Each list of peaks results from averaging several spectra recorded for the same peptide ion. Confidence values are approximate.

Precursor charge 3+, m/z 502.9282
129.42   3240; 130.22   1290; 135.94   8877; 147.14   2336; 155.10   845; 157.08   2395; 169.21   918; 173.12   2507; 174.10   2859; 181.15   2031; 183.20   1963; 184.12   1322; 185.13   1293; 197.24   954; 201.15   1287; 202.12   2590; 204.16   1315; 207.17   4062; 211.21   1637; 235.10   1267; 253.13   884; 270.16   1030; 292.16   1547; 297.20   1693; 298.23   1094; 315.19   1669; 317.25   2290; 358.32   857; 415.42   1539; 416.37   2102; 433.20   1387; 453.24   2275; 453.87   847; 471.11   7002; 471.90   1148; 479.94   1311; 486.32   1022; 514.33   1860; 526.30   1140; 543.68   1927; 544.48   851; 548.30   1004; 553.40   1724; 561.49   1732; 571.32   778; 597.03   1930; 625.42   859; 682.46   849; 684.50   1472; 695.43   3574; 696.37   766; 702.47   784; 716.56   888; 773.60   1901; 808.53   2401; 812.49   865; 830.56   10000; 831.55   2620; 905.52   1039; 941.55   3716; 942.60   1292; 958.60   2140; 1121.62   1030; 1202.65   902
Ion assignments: y1 +K = 147.14; y3 +GL = 317.25; y4 +V = 416.37; y5 +H = 553.40; y6 +Y = 716.56; y7 +G = 773.60; y8 +G = 830.56; y9 +Q = 958.60; y9++ = 479.94; y10 +Y = 1121.62; y10++ = 561.49; y11++ +A = 597.03; b2 +NS = 202.12; b3 +I = 315.19; y9-NH3 = 941.55; b3-H2O = 297.20; a2 = 174.10; a4 = 358.32; y8 M+1 = 831.55; y9-NH3 M+1 = 942.60
Best match: NSIAYQGGYHVGLK (high)
Modified residues: none; Share of listed intensity explained: 37%; Backbone bonds with an ion: 11 of 13; Residues whose order the peaks leave open: N1-S2, G12-L13

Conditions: The analysed material came from Zea mays. MS/MS fragmentation: HCD. Fragments were measured at unit resolution, so match them within 0.5 m/z.